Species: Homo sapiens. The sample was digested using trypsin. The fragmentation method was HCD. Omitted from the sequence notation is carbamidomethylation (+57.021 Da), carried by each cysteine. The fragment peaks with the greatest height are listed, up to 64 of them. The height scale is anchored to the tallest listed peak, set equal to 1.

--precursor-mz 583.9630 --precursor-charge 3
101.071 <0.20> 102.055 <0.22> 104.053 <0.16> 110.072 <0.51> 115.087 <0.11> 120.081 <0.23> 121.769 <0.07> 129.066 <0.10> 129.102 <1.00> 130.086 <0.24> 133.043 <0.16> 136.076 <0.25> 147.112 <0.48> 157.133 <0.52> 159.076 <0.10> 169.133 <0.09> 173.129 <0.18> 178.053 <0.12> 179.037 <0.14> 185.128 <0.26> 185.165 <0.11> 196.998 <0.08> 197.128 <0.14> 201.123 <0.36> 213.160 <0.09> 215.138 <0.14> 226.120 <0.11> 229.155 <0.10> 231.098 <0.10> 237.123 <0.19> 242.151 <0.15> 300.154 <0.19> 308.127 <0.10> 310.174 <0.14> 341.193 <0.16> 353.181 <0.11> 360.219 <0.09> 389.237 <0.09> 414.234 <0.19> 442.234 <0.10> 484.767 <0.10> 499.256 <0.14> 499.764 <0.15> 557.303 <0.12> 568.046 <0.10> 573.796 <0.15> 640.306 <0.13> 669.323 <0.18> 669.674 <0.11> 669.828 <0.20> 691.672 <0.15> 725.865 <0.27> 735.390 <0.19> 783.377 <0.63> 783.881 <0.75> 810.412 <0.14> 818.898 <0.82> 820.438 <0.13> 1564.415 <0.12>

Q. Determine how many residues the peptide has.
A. Number of residues: 15.

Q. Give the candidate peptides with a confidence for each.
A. {"LADINQERGINESYK": 0.99}

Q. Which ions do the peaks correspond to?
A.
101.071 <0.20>[Imm-Q] 102.055 <0.22>[Imm-E] 104.053 <0.16>[?] 110.072 <0.51>[?] 115.087 <0.11>[?] 120.081 <0.23>[?] 121.769 <0.07>[?] 129.066 <0.10>[?] 129.102 <1.00>[y1-H2O+] 130.086 <0.24>[y1-NH3+] 133.043 <0.16>[?] 136.076 <0.25>[Imm-Y] 147.112 <0.48>[y1+] 157.133 <0.52>[a2+] 159.076 <0.10>[?] 169.133 <0.09>[?] 173.129 <0.18>[?] 178.053 <0.12>[?] 179.037 <0.14>[?] 185.128 <0.26>[b2+] 185.165 <0.11>[?] 196.998 <0.08>[?] 197.128 <0.14>[?] 201.123 <0.36>[?] 213.160 <0.09>[?] 215.138 <0.14>[?] 226.120 <0.11>[?] 229.155 <0.10>[?] 231.098 <0.10>[?] 237.123 <0.19>[?] 242.151 <0.15>[?] 300.154 <0.19>[b3+] 308.127 <0.10>[?] 310.174 <0.14>[y2+] 341.193 <0.16>[?] 353.181 <0.11>[?] 360.219 <0.09>[?] 389.237 <0.09>[?] 414.234 <0.19>[?] 442.234 <0.10>[?] 484.767 <0.10>[?] 499.256 <0.14>[b9++] 499.764 <0.15>[?] 557.303 <0.12>[?] 568.046 <0.10>[?] 573.796 <0.15>[?] 640.306 <0.13>[?] 669.323 <0.18>[y11++] 669.674 <0.11>[?] 669.828 <0.20>[y11++ M+1] 691.672 <0.15>[?] 725.865 <0.27>[y12++] 735.390 <0.19>[?] 783.377 <0.63>[y13++] 783.881 <0.75>[y13++ M+1] 810.412 <0.14>[?] 818.898 <0.82>[y14++] 820.438 <0.13>[?] 1564.415 <0.12>[?]